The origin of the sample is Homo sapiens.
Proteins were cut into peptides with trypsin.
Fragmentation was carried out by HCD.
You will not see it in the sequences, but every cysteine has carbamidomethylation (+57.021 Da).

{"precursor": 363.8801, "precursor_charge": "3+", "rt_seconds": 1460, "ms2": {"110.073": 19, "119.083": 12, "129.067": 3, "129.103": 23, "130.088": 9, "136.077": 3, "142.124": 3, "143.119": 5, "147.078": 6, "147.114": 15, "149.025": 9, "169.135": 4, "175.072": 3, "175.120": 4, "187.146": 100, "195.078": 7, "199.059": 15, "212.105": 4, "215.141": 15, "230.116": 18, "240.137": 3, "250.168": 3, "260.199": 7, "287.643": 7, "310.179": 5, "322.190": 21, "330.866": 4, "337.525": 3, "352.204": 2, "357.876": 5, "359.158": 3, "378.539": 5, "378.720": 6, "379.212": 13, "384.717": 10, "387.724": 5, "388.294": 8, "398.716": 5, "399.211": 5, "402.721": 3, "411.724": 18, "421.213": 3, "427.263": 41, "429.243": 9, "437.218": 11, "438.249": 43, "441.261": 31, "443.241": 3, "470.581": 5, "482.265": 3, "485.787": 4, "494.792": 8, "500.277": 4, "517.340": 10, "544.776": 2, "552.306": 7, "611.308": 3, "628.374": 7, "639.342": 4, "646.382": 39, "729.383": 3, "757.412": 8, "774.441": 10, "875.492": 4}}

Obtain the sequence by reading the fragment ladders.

For precursor m/z 363.8801 and charge 3+: neutral mass 1088.618 Da.

The y series is read from the C-terminus and starts from water plus a proton (19.018):
y1 147.114: +128.096 = K
y2 260.199: +113.085 = L/I
y3 388.294: +128.095 = K
y4 517.340: +129.046 = E
y5 646.382: +129.042 = E
y6 774.441: +128.059 = Q
y7 875.492: +101.051 = T
How far from the last y ion to MH+? 214.13 = maybe L/I + T; order not shown

The steps fix [214.13]TQEEKLK, where a mass stands for residues that they leave open. L stands for leucine or isoleucine, which have the same mass.

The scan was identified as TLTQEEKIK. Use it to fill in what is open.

TL accounts for the 214.13 gap (calc. 214.132).
Its calculated mass is 1088.608 Da, and the precursor gives 1088.618.

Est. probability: 0.99
Identified fragments:
147.114	y1
260.199	y2
388.294	y3
517.340	y4
646.382	y5
774.441	y6
387.724	y6++
875.492	y7
438.249	y7++
494.792	y8++
215.141	b2
129.103	y1-H2O
130.088	y1-NH3
250.168	y4-H2O++
628.374	y5-H2O
757.412	y6-NH3
378.720	y6-H2O++
379.212	y6-NH3++
429.243	y7-H2O++
485.787	y8-H2O++
187.146	a2
357.876	parent-H2O+++
212.105	int TQ-H2O
230.116	int TQ
359.158	int TQE
500.277	int EEKI